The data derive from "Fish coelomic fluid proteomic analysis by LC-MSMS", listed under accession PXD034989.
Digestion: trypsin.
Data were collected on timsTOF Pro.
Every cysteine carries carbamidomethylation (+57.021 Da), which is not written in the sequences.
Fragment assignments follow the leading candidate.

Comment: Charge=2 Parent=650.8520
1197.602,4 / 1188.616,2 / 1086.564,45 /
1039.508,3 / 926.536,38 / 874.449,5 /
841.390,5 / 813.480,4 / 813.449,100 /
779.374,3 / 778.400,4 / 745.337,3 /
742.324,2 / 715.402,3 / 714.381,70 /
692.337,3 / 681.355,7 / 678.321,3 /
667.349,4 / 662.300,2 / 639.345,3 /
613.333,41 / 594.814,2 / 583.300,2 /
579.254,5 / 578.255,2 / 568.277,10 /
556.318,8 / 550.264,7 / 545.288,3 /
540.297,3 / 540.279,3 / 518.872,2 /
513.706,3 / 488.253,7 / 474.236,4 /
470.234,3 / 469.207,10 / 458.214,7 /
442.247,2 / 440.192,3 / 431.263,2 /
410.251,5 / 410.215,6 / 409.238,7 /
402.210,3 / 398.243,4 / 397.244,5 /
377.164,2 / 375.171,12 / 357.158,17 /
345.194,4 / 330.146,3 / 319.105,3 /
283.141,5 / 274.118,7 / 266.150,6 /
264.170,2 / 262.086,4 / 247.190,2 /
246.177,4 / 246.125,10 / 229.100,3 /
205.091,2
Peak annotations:
  246.177 y2
  409.238 y3
  556.318 y4
  613.333 y5
  714.381 y6
  813.449 y7
  926.536 y8
  1086.564 y9
  375.171 b3
  488.253 b4
  357.158 b3-H2O
  874.449 b8-H2O
  262.086 internal TC
  469.207 internal TGFY
  474.236 internal TCLV
Top hit: LTCLVTGFYVK
Confidence: 99%
Mods: only the fixed ones
Monoisotopic mass: 1299.6897 Da
Explained intensity: 67%
Bonds covered: 8 of 10
Order not fixed by the main ion series: L1-T2, V10-K11